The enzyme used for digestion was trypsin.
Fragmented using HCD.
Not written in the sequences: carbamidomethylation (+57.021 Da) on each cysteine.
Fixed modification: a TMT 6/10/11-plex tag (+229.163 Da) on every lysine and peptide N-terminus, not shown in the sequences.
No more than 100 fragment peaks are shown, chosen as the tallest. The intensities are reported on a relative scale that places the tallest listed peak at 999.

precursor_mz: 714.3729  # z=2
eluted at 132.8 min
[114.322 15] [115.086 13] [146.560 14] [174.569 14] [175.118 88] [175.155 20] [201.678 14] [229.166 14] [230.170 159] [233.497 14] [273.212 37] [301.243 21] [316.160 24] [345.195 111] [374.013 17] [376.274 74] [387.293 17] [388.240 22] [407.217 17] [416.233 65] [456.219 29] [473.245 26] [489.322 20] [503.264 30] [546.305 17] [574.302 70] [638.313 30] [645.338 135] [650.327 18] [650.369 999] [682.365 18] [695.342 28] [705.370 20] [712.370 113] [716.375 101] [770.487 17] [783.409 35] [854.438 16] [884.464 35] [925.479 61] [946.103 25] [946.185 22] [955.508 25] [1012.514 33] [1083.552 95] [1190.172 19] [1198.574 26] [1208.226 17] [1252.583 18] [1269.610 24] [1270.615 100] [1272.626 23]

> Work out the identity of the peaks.
y1 = 175.118 | intact tag = 230.170 | b1 = 345.195 | a2 = 388.240 | b2 = 416.233 | y5-NH3 = 456.219 | y5 = 473.245 | b3 = 503.264 | a4 = 546.305 | b4 = 574.302 | b5 = 645.338 | y8-NH3 = 695.342 | parent-H2O++ = 705.370 | y8 = 712.370 | b6 = 716.375 | y9 = 783.409 | y10 = 854.438 | b8 = 884.464 | y11 = 925.479 | b9 = 955.508 | y12 = 1012.514 | y13 = 1083.552

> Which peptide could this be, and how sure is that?
1. DASAAAPAAPSGGR - 0.99